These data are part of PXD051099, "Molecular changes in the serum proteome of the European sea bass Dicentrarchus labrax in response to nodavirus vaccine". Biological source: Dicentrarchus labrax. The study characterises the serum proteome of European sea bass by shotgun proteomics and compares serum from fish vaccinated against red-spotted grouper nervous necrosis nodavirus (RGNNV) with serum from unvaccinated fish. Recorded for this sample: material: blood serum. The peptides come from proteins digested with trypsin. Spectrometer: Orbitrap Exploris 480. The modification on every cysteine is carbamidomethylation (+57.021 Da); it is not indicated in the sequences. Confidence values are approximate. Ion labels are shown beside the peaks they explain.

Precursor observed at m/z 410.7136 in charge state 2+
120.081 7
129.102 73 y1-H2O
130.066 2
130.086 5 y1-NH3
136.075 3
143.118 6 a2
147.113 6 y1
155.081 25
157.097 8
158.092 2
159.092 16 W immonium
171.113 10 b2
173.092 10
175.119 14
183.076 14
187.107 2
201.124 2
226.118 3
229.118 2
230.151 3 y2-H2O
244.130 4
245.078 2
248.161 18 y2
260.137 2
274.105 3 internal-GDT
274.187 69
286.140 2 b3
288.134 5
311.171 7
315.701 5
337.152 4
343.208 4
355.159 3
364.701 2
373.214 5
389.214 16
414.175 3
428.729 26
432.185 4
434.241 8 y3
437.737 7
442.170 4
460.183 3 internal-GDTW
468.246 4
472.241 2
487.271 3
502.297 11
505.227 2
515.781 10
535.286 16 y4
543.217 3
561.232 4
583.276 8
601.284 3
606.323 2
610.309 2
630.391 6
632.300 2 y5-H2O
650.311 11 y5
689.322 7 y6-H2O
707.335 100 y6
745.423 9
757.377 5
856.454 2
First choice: IGDTWTK
Conf.: 0.99
Error: -0.0 ppm; Explained intensity: 46%; Bond coverage: 6 of 6; Observed mass: 819.413 Da; Order not shown by the fragments: none
Further peaks fit a co-eluting peptide: EAGVEDKIDVR/3 at m/z 410.88, with y1 175.119, y2 274.187, y3 389.214, y4 502.297, y5 630.391, y6 745.423